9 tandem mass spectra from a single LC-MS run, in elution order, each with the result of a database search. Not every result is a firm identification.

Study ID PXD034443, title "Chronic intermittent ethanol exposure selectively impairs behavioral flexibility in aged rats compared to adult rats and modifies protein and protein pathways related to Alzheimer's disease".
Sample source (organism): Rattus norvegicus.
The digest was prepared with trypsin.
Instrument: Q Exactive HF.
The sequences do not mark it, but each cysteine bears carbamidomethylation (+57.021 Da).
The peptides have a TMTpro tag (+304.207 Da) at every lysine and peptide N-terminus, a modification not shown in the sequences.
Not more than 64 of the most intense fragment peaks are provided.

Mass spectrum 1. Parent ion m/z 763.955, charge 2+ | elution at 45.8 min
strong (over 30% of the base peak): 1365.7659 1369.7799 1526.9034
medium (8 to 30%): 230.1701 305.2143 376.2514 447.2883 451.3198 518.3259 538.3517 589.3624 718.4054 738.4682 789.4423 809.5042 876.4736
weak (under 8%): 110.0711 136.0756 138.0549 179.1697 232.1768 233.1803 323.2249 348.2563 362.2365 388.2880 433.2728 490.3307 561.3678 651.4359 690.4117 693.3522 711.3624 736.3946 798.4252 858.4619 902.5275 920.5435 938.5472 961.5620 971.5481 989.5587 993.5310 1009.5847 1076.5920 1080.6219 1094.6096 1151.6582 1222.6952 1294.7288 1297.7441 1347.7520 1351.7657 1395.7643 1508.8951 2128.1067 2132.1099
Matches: {"AAAAEASLSK": "99%"}
Molecular formula: C54[13C]14H117N13[15N]4O21
What each peak is: 305.2143 is cleaved tag, 348.2563 is a1, 376.2514 is b1, 447.2883 is b2, 451.3198 is y1, 490.3307 is a3, 518.3259 is b3, 538.3517 is y2, 561.3678 is a4, 589.3624 is b4, 651.4359 is y3, 690.4117 is a5, 718.4054 is b5, 738.4682 is y4, 789.4423 is b6, 809.5042 is y5, 858.4619 is b7-H2O, 876.4736 is b7, 920.5435 is y6-H2O, 938.5472 is y6, 961.5620 is a8, 971.5481 is b8-H2O, 989.5587 is b8, 1009.5847 is y7, 1076.5920 is b9, 1080.6219 is y8, 1151.6582 is y9, 1526.9034 is precursor

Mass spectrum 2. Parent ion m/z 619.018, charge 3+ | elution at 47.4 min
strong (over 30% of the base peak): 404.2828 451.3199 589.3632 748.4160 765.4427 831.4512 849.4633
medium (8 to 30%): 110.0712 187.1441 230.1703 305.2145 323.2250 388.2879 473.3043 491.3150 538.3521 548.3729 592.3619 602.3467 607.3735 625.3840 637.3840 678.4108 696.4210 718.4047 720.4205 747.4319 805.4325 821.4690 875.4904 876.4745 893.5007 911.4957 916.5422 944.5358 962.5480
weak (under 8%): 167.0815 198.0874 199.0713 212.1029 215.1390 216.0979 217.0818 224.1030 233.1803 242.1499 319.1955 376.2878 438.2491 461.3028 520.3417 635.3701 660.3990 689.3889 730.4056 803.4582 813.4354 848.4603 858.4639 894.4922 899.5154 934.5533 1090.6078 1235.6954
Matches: no reliable match

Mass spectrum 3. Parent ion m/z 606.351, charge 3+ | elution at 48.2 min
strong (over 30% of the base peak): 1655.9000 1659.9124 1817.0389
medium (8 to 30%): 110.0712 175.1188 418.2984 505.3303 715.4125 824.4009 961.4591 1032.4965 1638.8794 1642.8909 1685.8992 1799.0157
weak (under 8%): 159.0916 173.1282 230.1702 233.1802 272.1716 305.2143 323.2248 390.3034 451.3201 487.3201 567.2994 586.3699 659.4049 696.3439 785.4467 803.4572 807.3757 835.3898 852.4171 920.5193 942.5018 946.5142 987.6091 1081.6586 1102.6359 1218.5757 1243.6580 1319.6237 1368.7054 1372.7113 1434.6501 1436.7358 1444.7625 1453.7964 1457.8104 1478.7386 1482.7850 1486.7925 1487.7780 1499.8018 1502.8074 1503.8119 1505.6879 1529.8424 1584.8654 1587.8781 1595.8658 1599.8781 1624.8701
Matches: {"LKDDEVAQLR with a sodium ion in place of a proton (+21.982 Da); the site is not settled": "40%", "something unlisted": "60%"}
What each peak is: 175.1188 is y1, 305.2143 is cleaved tag, 390.3034 is a1, 418.2984 is b1, 586.3699 is y5, 715.4125 is y6, 835.3898 is y7-NH3, 852.4171 is y7, 1102.6359 is b4, 1529.8424 is b8, 1817.0389 is precursor

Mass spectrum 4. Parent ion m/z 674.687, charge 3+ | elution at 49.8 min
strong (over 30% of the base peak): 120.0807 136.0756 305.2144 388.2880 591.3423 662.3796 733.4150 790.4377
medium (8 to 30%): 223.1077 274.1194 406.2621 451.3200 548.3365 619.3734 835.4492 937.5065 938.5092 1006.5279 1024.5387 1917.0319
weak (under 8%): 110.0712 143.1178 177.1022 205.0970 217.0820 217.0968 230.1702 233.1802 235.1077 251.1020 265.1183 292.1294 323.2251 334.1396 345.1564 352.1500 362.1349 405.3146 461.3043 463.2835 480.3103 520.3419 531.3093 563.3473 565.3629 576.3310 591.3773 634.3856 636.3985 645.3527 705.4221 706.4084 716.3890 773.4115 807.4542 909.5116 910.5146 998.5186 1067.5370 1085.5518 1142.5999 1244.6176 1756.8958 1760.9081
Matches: no confident match

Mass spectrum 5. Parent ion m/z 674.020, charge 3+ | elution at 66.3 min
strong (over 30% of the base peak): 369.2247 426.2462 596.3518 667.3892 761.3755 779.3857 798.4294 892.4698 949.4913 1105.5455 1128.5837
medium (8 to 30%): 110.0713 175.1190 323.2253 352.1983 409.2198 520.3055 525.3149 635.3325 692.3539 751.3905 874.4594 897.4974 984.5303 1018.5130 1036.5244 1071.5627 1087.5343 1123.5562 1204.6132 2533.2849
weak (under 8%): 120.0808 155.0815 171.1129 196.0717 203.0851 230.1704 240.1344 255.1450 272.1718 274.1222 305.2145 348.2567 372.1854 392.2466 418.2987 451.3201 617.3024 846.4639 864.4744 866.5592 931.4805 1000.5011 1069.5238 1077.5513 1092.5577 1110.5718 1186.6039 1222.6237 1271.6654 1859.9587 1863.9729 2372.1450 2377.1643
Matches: {"SQN(deam)GSLGSSVMAAVGPPR": "99%"}
Molecular formula: C78[13C]7H143N23[15N]2O29S
What each peak is: 155.0815 is int. GP, 171.1129 is int. LG, 175.1190 is y1, 203.0851 is int. MA, 255.1450 is y2-NH3, 272.1718 is y2, 274.1222 is int. MAA, 305.2145 is cleaved tag, 352.1983 is y3-NH3, 369.2247 is y3, 392.2466 is b1, 409.2198 is y4-NH3, 426.2462 is y4, 520.3055 is b2, 525.3149 is y5, 596.3518 is y6, 635.3325 is b3, 667.3892 is y7, 692.3539 is b4, 751.3905 is a5, 761.3755 is b5-H2O, 779.3857 is b5, 798.4294 is y8, 864.4744 is a6, 874.4594 is b6-H2O, 892.4698 is b6, 897.4974 is y9, 931.4805 is b7-H2O, 949.4913 is b7, 984.5303 is y10, 1018.5130 is b8-H2O, 1036.5244 is b8, 1071.5627 is y11, 1105.5455 is b9-H2O, 1110.5718 is y12-H2O, 1123.5562 is b9, 1128.5837 is y12, 1204.6132 is b10-H2O, 1222.6237 is b10

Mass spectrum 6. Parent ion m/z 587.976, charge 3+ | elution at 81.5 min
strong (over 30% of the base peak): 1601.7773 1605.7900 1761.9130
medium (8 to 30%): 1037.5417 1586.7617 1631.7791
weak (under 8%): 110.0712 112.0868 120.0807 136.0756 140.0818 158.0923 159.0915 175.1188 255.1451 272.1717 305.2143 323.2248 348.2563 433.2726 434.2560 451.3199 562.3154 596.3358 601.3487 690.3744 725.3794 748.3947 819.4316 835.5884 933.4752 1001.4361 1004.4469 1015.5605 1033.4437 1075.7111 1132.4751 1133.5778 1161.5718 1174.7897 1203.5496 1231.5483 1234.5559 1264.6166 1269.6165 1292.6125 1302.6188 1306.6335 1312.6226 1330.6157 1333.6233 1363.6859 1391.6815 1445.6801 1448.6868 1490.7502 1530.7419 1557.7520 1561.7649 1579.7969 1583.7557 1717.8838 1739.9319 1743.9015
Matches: {"QYETLAEMVVPR + a sodium ion in place of a proton (+21.982 Da) (site open)": "40%", "something unlisted": "60%"}
What each peak is: 112.0868 is R-NH3 immonium, 136.0756 is Y immonium, 158.0923 is y1-NH3, 175.1188 is y1, 255.1451 is y2-NH3, 272.1717 is y2, 305.2143 is cleaved tag, 433.2726 is b1, 596.3358 is b2, 601.3487 is y5, 1015.5605 is y9, 1133.5778 is a7, 1161.5718 is b7, 1264.6166 is a8, 1292.6125 is b8, 1312.6226 is y11-NH3, 1363.6859 is a9, 1391.6815 is b9, 1490.7502 is b10, 1761.9130 is precursor

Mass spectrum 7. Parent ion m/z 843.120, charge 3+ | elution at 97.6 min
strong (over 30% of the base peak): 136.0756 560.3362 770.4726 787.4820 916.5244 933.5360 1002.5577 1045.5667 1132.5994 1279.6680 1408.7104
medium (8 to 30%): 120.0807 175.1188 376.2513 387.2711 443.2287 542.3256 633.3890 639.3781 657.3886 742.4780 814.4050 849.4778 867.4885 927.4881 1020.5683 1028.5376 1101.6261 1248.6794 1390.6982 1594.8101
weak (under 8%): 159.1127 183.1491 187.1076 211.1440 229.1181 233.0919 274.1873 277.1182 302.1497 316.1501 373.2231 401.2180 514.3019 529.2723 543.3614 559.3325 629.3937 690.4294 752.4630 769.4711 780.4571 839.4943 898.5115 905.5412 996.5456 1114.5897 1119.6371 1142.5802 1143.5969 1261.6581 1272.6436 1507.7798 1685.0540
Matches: {"APSPLYSVEFSEEPFGVIVR": "99%"}
Molecular formula: C112[13C]7H180N24[15N]2O34
What each peak is: 120.0807 is F immonium, 136.0756 is Y immonium, 159.1127 is int. SV-CO, 175.1188 is y1, 183.1491 is int. PL-CO, 187.1076 is int. SV, 211.1440 is int. PL, 229.1181 is int. VE, 274.1873 is y2, 277.1182 is int. EF, 302.1497 is int. PFG, 316.1501 is int. SVE, 376.2513 is b1, 387.2711 is y3, 401.2180 is int. PFGV, 514.3019 is int. PFGVI, 542.3256 is b3-H2O, 543.3614 is y5, 560.3362 is b3, 629.3937 is a4, 639.3781 is b4-H2O, 657.3886 is b4, 690.4294 is y6, 742.4780 is a5, 752.4630 is b5-H2O, 770.4726 is b5, 787.4820 is y7, 898.5115 is y8-H2O, 905.5412 is a6, 916.5244 is y8, 933.5360 is b6, 1002.5577 is b7-H2O, 1020.5683 is b7, 1028.5376 is y9-NH3, 1045.5667 is y9, 1101.6261 is b8-H2O, 1114.5897 is y10-H2O, 1119.6371 is b8, 1132.5994 is y10, 1248.6794 is b9, 1261.6581 is y11-H2O, 1279.6680 is y11, 1390.6982 is y12-H2O, 1408.7104 is y12, 1507.7798 is y13, 1594.8101 is y14

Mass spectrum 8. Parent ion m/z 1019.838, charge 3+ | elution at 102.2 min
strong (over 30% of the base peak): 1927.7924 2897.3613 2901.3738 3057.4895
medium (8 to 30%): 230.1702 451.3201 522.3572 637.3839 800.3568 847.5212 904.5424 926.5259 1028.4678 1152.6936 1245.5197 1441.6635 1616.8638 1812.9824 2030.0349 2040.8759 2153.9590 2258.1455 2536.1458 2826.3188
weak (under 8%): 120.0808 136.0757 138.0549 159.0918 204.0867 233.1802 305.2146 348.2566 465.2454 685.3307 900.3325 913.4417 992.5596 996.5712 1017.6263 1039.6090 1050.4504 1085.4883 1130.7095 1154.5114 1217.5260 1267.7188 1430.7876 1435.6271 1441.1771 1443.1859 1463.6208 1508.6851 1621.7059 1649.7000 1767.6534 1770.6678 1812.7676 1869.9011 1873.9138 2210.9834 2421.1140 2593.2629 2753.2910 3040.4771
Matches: {"CGYDLDGCPVWYDIIGPLDAK + a sodium ion in place of a proton (+21.982 Da) (site open)": "90%"}
What each peak is: 136.0757 is Y immonium, 159.0918 is W immonium, 305.2146 is cleaved tag, 451.3201 is y1, 465.2454 is b1, 522.3572 is y2, 637.3839 is y3, 685.3307 is b3, 800.3568 is b4, 847.5212 is y5, 904.5424 is y6, 913.4417 is b5, 1017.6263 is y7, 1028.4678 is b6, 1085.4883 is b7, 1130.7095 is y8, 1217.5260 is a8, 1245.5197 is b8, 1267.7188 is y9, 1430.7876 is y10, 1616.8638 is y11, 1812.9824 is y13, 1927.7924 is b13, 2030.0349 is y15, 2040.8759 is b14, 2153.9590 is b15, 2210.9834 is b16, 2258.1455 is y17, 2421.1140 is b18, 2536.1458 is b19, 2593.2629 is y20, 3057.4895 is precursor

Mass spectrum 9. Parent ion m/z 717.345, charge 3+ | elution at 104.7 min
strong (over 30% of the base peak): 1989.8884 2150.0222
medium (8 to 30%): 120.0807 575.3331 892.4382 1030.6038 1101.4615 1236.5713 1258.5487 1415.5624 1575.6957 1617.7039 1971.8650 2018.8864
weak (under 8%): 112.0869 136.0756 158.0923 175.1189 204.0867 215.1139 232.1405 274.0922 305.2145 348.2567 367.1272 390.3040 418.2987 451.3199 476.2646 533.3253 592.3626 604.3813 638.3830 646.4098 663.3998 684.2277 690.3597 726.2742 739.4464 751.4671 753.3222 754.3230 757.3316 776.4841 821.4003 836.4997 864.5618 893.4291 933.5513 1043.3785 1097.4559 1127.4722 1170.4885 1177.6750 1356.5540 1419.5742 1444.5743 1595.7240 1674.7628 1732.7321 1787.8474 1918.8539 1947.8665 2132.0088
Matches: {"LDLMDAGTDAMDVLMGR, carrying a sodium ion in place of a proton (+21.982 Da) at an undetermined site": "90%"}
What each peak is: 112.0869 is R-NH3 immonium, 158.0923 is y1-NH3, 175.1189 is y1, 215.1139 is y2-NH3, 232.1405 is y2, 305.2145 is cleaved tag, 390.3040 is a1, 418.2987 is b1, 476.2646 is y4, 533.3253 is b2, 575.3331 is y5, 646.4098 is b3, 690.3597 is y6, 821.4003 is y7, 892.4382 is y8, 1236.5713 is y12, 1356.5540 is y13-NH3, 1575.6957 is b12, 1617.7039 is y15, 1674.7628 is b13, 1732.7321 is y16, 1787.8474 is b14, 2150.0222 is precursor